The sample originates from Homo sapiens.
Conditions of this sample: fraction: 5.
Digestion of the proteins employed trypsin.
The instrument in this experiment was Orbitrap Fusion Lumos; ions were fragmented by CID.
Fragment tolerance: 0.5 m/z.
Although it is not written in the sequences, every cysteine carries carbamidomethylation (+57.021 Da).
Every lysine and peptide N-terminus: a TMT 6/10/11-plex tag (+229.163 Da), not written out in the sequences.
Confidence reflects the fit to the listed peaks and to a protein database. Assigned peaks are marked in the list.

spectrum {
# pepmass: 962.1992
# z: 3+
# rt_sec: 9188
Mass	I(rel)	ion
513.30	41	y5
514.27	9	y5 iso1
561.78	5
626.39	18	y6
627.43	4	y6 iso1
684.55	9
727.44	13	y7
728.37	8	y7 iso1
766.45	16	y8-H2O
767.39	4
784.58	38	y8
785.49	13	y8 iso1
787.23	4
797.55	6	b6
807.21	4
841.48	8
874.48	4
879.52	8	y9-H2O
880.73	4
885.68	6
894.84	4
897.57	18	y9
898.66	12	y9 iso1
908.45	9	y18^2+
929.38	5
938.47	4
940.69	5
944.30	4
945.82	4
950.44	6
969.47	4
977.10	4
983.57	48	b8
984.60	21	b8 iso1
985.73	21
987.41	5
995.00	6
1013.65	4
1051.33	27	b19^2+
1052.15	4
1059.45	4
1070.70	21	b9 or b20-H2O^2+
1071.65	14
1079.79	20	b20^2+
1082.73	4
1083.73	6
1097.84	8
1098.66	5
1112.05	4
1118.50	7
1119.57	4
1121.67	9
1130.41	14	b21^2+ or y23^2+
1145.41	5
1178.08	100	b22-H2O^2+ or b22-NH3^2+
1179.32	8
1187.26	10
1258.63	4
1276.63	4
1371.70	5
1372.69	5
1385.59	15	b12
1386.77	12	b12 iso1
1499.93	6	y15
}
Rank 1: GPLQTASVSPSMPFSASLLGTLPIGAR
Chance of being right: 90%
Mods: only the fixed ones
Mass error: +0.9 ppm
Bond coverage: 9 of 26
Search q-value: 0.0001
Protein's organism: Homo sapiens
Observed mass: 2883.576 Da
Stretches of unproven order: G1-A6, S7-V8, P10-M12, P13-L18, P23-R27